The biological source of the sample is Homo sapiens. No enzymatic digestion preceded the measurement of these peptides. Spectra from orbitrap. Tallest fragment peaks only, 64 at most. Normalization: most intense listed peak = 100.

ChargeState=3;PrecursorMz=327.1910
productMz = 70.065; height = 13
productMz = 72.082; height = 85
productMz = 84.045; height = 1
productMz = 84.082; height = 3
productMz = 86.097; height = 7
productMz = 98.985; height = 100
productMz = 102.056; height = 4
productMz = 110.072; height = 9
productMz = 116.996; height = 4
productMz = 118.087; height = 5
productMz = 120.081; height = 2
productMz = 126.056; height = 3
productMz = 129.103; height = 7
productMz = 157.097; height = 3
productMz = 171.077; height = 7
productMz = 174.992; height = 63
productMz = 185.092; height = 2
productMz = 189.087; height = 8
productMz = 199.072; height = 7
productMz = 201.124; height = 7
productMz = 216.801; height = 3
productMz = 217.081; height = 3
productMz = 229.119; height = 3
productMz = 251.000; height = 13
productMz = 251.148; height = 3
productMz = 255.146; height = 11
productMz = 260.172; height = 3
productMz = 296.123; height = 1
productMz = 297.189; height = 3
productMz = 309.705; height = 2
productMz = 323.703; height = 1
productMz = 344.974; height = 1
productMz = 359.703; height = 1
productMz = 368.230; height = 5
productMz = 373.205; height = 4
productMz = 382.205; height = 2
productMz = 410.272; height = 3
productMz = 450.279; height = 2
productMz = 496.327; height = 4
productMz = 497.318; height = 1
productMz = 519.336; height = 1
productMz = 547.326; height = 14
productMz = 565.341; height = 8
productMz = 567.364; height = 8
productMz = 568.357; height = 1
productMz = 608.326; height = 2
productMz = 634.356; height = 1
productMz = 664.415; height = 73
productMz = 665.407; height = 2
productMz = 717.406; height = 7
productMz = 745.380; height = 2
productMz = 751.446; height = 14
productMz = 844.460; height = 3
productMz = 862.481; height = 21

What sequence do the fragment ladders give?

The precursor ion at m/z 327.1910 carries charge 3+, so its neutral mass is 978.551 Da.

y ladder (C-terminus first), start = water + proton (19.018):
y1 118.087: +99.069 = V
y2 255.146: +137.059 = H
y3 368.230: +113.084 = L/I
y4 496.327: +128.097 = K
y5 567.364: +71.037 = A
y6 664.415: +97.051 = P
y7 751.446: +87.031 = S
The whole peptide (MH+) lies 228.11 above the last y ion, matching a gap that fits D + L/I, or E + V, or M + P (order open)

Here is the b series, read from the N-terminus and starting from a proton (1.007):
b2 229.119: +228.112 = a gap that fits D + L/I, or E + V, or M + P (order open)
b ion 862.481: +633.362 = a stretch of undetermined residues
Interval from the last b ion to the full peptide (MH+ less H2O): 99.07 = V

Sequence with mass gaps: <228.112>SPAKLHV. L = Leu or Ile.

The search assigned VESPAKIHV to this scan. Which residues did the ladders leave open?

228.112 = VE (calculated 228.111)
Total: 978.550 Da calculated, 978.551 Da from the precursor.

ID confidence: 99%
Fragment matches: 118.087 (y1+); 255.146 (y2+); 368.230 (y3+); 496.327 (y4+); 567.364 (y5+); 664.415 (y6+); 751.446 (y7+); 229.119 (b2+); 862.481 (b8+); 201.124 (a2+); 157.097 (internal SP-CO); 185.092 (internal SP); 189.087 (internal ES-CO); 199.072 (internal ES-H2O); 217.081 (internal ES); 70.065 (Imm-P); 72.082 (Imm-V); 84.045 (Imm-E-H2O); 84.082 (Imm-K-NH3); 86.097 (Imm-L/I); 102.056 (Imm-E); 110.072 (Imm-H)